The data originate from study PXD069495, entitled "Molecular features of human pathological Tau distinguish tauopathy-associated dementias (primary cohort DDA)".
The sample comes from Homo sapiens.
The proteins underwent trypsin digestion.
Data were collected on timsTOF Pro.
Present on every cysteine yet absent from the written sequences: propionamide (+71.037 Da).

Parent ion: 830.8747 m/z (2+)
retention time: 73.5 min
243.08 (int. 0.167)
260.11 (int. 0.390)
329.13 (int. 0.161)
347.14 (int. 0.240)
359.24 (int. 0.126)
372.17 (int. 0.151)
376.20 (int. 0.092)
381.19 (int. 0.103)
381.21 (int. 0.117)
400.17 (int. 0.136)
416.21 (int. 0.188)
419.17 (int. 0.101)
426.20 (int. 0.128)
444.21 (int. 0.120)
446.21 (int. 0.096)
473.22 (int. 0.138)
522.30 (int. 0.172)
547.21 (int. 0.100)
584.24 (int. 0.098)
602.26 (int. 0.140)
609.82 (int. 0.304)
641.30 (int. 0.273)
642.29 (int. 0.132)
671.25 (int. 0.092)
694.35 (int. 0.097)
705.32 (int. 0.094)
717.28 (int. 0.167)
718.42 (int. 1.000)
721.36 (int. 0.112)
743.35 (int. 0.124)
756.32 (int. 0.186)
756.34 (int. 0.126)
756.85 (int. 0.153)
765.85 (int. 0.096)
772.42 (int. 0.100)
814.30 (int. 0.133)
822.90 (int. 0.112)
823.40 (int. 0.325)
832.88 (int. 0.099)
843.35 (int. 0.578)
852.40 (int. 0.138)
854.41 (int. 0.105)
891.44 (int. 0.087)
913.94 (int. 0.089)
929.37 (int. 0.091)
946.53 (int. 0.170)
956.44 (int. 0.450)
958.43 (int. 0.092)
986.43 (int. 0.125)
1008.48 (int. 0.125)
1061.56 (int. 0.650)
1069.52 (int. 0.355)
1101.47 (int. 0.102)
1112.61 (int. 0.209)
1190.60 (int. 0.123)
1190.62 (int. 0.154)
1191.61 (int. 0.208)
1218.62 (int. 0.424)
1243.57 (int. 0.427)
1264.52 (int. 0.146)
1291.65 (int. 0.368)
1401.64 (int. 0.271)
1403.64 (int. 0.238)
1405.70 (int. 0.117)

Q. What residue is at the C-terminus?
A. Lysine (K)

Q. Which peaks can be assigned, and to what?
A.
y3 +SFK: 381.21
y5 +ME: 641.30
y6 +D: 756.32
y7 +S: 843.35
y8 +L: 956.44
y9 +L: 1069.52
y10 +C: 1243.57
y12 +SA: 1401.64
b2 +MQ: 260.11
b3 +S: 347.14
b6 +ACL: 705.32
y13-H2O 2+: 756.34
b2-NH3: 243.08
b3-H2O: 329.13
b4-H2O: 400.17
internal SACL: 446.21
y13-H2O 2+ M+1: 756.85

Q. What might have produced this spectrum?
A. MQSACLLSDMESFK
Est. probability: 99%

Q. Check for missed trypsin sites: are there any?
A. It has none.

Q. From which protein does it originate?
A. Rab3 GTPase-activating protein catalytic subunit (RAB3GAP1, Q15042), residues 674 to 687.